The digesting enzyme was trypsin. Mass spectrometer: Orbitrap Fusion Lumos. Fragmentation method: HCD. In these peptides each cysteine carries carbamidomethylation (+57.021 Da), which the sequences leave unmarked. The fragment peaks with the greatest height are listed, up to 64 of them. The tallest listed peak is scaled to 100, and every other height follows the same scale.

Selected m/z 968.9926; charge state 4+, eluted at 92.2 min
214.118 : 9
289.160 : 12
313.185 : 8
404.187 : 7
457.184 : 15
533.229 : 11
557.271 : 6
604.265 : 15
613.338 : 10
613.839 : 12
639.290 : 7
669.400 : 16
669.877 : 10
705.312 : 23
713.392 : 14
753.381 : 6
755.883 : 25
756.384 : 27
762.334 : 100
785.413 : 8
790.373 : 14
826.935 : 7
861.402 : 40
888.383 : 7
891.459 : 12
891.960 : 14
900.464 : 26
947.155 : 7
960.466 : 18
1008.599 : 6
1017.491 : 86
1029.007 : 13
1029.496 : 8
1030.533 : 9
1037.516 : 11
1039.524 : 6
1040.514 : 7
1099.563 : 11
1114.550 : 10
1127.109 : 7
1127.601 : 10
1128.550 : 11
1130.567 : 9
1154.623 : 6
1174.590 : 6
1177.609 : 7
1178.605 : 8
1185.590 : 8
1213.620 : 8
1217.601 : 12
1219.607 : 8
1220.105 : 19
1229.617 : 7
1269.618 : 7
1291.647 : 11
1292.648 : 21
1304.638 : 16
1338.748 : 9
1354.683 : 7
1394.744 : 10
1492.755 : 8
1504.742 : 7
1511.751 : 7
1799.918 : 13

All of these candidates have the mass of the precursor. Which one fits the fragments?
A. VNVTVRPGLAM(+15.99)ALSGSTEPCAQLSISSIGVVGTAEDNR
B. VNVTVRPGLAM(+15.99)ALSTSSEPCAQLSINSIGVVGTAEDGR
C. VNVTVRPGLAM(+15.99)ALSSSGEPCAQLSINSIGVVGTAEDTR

Choice A (VNVTVRPGLAM(+15.99)ALSGSTEPCAQLSISSIGVVGTAEDNR).

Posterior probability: 99%
Fragment annotation: b2+ at 214.118; y2+ at 289.160; b3+ at 313.185; y3+ at 404.187; internal PCAQ at 457.184; y4+ at 533.229; y11-NH3++ at 557.271; y5+ at 604.265; b12++ at 613.338; b12++ 13C at 613.839; b6+ at 669.400; b13++ at 669.877; y6+ at 705.312; b14++ at 713.392; y7+ at 762.334; b16++ at 785.413; b17-H2O++ at 826.935; y8+ at 861.402; b18-H2O++ at 891.459; b18-NH3++ at 891.960; b18++ at 900.464; y9+ at 960.466; y10+ at 1017.491; b20++ at 1029.007; y20++ at 1037.516; b22++ at 1128.550; y11+ at 1130.567; b11+ at 1154.623; y12+ at 1217.601; b24-H2O++ at 1219.607; b24-NH3++ at 1220.105; parent+++ at 1291.647; y13+ at 1304.638; b13+ at 1338.748; y15+ at 1504.742; b18+ at 1799.918